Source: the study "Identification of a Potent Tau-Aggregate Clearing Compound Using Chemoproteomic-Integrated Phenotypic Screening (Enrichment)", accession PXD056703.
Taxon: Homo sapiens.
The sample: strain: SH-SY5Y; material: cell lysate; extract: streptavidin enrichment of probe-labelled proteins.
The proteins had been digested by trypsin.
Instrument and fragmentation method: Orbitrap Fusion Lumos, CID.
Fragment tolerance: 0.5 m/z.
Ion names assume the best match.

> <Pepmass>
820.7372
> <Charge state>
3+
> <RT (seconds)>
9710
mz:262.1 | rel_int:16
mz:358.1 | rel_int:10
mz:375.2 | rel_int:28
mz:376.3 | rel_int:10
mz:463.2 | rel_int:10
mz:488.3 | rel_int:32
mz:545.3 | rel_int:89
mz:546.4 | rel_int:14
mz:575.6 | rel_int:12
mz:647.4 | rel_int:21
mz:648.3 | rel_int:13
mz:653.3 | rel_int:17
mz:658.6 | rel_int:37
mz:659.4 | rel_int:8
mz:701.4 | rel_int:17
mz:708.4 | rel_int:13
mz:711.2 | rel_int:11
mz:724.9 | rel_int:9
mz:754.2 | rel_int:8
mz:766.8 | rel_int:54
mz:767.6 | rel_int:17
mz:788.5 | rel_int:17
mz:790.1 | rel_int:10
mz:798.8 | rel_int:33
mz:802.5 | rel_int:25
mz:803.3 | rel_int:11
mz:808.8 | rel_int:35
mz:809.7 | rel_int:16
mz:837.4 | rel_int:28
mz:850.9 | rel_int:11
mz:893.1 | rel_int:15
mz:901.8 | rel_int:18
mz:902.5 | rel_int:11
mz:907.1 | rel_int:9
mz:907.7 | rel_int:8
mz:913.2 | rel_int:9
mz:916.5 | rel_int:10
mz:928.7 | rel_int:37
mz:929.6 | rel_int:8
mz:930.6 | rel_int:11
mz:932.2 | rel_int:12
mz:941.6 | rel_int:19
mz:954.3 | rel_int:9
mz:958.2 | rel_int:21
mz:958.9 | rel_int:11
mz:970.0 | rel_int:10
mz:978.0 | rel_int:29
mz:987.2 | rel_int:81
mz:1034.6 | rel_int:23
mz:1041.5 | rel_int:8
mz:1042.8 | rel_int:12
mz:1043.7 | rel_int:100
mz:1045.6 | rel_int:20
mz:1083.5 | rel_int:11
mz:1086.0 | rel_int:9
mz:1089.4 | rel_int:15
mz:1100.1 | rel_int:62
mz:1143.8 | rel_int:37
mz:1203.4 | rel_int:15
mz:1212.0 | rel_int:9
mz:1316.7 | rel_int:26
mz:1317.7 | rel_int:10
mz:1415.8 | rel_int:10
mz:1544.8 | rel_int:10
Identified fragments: 1043.7 is b_19++, 545.3 is y_5, 987.2 is b_18++, 1100.1 is b_20++, 1143.8 is b_21++, 658.6 is y_6 or b_12++, 488.3 is y_4, 978.0 is b_18-H2O++, 837.4 is b_15++, 375.2 is y_3, 1316.7 is b_12, 1034.6 is b_19-H2O++, 1045.6 is y_9, 901.8 is b_16++, 653.3 is b_6-H2O, 262.1 is y_2, 893.1 is b_16-H2O++, 1203.4 is b_11, 546.4 is y_5 isotope, 708.4 is b_13++, 1544.8 is b_14, 1415.8 is b_13, 376.3 is y_3 isotope, 1317.7 is b_12 isotope, 916.5 is y_8
Peptide: TYTM[+15.9949]GTGFDVNIVEEELGIISR
Confidence in the match: probable, 90%
Mods: oxidation on M4
Precursor mass error: +0.3 ppm
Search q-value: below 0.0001
Organism: Homo sapiens
Neutral mass: 2459.190 Da
Order not fixed by the main ion series: T1-N11